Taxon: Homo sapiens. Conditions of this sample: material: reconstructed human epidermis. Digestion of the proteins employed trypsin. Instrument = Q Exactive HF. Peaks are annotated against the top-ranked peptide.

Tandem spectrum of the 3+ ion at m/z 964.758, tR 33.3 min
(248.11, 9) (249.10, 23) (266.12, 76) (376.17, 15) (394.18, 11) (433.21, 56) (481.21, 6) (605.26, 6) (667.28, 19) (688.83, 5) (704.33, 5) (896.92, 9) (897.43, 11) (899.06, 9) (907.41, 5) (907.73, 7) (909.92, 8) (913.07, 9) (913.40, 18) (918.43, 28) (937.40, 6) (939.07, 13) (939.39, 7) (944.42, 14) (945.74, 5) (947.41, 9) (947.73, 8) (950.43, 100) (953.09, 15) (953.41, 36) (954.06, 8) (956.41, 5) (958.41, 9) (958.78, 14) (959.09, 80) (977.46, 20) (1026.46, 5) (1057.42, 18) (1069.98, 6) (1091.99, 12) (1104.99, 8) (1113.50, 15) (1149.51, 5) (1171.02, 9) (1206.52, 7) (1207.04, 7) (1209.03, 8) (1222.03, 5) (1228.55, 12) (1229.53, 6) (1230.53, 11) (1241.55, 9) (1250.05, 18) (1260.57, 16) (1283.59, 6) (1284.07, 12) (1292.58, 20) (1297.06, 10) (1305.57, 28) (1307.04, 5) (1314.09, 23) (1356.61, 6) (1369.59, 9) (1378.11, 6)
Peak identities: y4 = 433.21 | y6 +GD = 605.26 | y7 +V = 704.33 | y10 +SSV = 977.46 | y13 2+ +RQD = 688.83 | y18 2+ = 918.43 | y20 2+ +TD = 1026.46 | y21 2+ +S = 1069.98 | y22 2+ +S = 1113.50 | y23 2+ +D = 1171.02 | y24 2+ +A = 1206.52 | y25 2+ +S = 1250.05 | y26 2+ +Q = 1314.09 | y27 2+ +Q = 1378.11 | b2 +HQ = 266.12 | b3 +Q = 394.18 | b4 +S = 481.21 | b6 +AD = 667.28 | b10 = 1057.42 | b18 2+ = 958.41 | b24 2+ = 1230.53 | y18-NH3 2+ = 909.92 | y22-NH3 2+ = 1104.99 | y25-NH3 2+ = 1241.55 | y26-NH3 2+ = 1305.57 | y27-NH3 2+ = 1369.59 | b2-H2O = 248.11 | b2-NH3 = 249.10 | b3-H2O = 376.17 | b24-NH3 2+ = 1222.03 | precursor-NH3 3+ = 959.09
Leading candidate: HQQSADSSTDSGTGR[+0.9840]RQDSSVVGDSGNR
Match confidence: 80%
Not ruled out: HQQSADSSTDSGTGRR[+0.9840]QDSSVVGDSGNR (confidence 10%)
Positional isomers that this scan does not fully resolve.
Protein: Filaggrin (FLG, P20930); Location: 1685-1712; Observed mass: 2891.252 Da